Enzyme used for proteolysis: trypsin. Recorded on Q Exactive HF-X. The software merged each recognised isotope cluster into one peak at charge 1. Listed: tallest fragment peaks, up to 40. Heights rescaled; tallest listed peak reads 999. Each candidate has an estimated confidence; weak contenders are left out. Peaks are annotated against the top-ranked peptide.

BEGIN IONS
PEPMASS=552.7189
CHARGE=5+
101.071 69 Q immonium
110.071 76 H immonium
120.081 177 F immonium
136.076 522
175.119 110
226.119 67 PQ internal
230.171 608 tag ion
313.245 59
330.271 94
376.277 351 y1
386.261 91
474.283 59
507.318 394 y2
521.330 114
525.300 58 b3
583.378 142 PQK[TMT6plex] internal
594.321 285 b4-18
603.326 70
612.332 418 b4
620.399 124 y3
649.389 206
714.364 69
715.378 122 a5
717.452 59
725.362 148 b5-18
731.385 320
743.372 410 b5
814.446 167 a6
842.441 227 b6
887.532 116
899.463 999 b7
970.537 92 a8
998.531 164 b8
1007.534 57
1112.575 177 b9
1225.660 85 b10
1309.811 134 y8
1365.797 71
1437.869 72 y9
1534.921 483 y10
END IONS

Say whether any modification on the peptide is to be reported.
Yes; a TMT 6/10/11-plex tag on the N-terminus, a TMT 6/10/11-plex tag on K13 and a TMT 6/10/11-plex tag on K20.

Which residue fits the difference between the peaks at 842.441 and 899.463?
The spacing of 57.022 matches glycine (G), whose residue mass is 57.021.

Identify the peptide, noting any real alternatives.
[TMT6plex]-AHSSMVGVNLPQK[TMT6plex]AGGFLMK[TMT6plex] - very high